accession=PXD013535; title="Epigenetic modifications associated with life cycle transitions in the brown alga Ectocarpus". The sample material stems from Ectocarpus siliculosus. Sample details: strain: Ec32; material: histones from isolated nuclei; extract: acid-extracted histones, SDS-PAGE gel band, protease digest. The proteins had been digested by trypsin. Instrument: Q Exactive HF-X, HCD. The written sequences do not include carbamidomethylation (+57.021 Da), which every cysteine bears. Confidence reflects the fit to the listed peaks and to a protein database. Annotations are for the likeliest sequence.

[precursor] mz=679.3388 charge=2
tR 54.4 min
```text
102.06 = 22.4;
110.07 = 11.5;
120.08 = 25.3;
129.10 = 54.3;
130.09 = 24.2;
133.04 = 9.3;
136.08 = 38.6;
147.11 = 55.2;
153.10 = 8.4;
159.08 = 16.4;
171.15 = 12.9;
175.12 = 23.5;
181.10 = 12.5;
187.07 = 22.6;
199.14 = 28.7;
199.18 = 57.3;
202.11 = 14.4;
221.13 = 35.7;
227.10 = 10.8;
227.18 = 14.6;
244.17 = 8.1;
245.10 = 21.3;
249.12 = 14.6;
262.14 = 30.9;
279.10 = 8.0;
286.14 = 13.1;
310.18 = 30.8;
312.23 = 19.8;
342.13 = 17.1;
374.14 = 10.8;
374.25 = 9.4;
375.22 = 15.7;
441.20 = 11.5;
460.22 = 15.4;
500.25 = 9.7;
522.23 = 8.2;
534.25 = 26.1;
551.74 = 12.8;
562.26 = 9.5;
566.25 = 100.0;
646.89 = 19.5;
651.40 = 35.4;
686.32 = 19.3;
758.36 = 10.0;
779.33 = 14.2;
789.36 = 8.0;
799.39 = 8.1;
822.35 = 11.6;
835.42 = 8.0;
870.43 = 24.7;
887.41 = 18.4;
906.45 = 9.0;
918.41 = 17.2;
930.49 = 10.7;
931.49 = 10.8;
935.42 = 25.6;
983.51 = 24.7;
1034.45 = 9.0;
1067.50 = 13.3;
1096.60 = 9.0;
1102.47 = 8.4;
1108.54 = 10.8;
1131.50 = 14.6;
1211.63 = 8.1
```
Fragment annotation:
- y1, 147.11
- y2, 310.18
- y7, 887.41
- y8, 1034.45
- y9, 1131.50
- y9++, 566.25
- b2, 227.18
- y1-H2O, 129.10
- y1-NH3, 130.09
- y9-CH4SO, 1067.50
- y9-CH4SO++, 534.25
- a2, 199.18
- internal GVE, 286.14
- internal PM[+15.9949]E, 374.14
- immonium E, 102.06
- immonium Y, 136.08
Interpretation: LLPM[+15.9949]EYGVEYK
Posterior probability: 99%
PTMs: oxidation on M4 | Observed mass: 1356.663 Da